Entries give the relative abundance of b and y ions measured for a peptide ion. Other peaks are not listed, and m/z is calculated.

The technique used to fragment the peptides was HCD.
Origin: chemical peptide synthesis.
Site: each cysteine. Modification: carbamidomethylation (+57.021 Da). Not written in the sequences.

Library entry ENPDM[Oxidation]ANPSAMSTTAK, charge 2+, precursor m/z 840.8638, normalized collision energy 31
{147.113, 80} <y1>; {218.150, 49} <y2>
{244.093, 143} <b2>; {319.198, 96} <y3>
{341.146, 19} <b3>; {420.245, 56} <y4>
{456.173, 36} <b4>; {507.277, 152} <y5>
{638.318, 54} <y6>; {674.245, 5} <b6>
{709.355, 47} <y7>; {719.321, 196} <y14²⁺>
{776.343, 27} <y15²⁺>; {796.387, 70} <y8>
{893.440, 999} <y9>; {972.373, 20} <b9>
{1007.483, 254} <y10>; {1043.410, 7} <b10>
{1078.520, 184} <y11>; {1225.555, 70} <y12>
{1340.582, 17} <y13>; {1437.635, 22} <y14>

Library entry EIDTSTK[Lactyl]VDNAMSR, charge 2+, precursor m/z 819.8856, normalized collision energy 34
{175.119, 694} <y1>; {243.134, 134} <b2>
{262.151, 218} <y2>; {358.161, 89} <b3>
{393.191, 106} <y3>; {464.229, 171} <y4>
{578.271, 661} <y5>; {693.298, 654} <y6>
{792.367, 999} <y7>; {992.483, 615} <y8>
{1093.531, 573} <y9>; {1180.563, 685} <y10>
{1281.610, 304} <y11>; {1396.637, 380} <y12>

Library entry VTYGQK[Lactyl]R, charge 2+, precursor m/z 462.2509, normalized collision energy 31
{175.119, 95} <y1>; {201.123, 300} <b2>
{280.661, 11} <y4²⁺>; {362.193, 238} <y5²⁺>
{364.187, 3} <b3>; {375.235, 49} <y2>
{412.717, 35} <y6²⁺>; {421.208, 16} <b4>
{503.294, 107} <y3>; {549.267, 10} <b5>
{560.315, 685} <y4>; {723.378, 999} <y5>
{749.383, 4} <b6>; {824.426, 400} <y6>

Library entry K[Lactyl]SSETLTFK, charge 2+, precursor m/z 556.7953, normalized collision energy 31
{147.113, 577} <y1>; {288.155, 423} <b2>
{294.181, 360} <y2>; {375.187, 117} <b3>
{395.229, 364} <y3>; {410.208, 55} <b7²⁺>
{483.743, 66} <b8²⁺>; {504.230, 53} <b4>
{508.313, 148} <y4>; {605.278, 11} <b5>
{609.361, 156} <y5>; {718.362, 47} <b6>
{738.403, 209} <y6>; {825.435, 999} <y7>
{912.467, 843} <y8>; {966.478, 15} <b8>

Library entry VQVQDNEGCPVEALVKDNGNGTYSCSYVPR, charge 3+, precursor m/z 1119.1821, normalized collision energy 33
{175.119, 227} <y1>; {228.134, 177} <b2>
{272.172, 999} <y2>; {371.240, 218} <y3>
{534.303, 105} <y4>; {621.336, 65} <y5>
{859.384, 139} <y15²⁺>

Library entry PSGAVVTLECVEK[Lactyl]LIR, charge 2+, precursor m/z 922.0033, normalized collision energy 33
{175.119, 999} <y1>; {185.092, 137} <b2>
{242.114, 371} <b3>; {288.203, 184} <y2>
{313.151, 927} <b4>; {401.287, 90} <y3>
{412.219, 568} <b5>; {511.287, 117} <b6>
{559.797, 46} <y8²⁺>; {601.403, 143} <y4>
{730.446, 52} <y5>; {829.514, 71} <y6>
{1658.915, 63} <y14>

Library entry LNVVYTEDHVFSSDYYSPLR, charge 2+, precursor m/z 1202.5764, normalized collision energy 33
{175.119, 905} <y1>; {228.134, 999} <b2>
{327.203, 719} <b3>; {798.414, 466} <y6>
{1039.479, 170} <y17²⁺>; {1071.510, 158} <b9>
{1087.505, 289} <y9>; {1170.579, 180} <b10>
{1234.574, 683} <y10>; {1333.642, 357} <y11>
{1470.701, 593} <y12>; {1585.728, 230} <y13>
{1978.882, 252} <y16>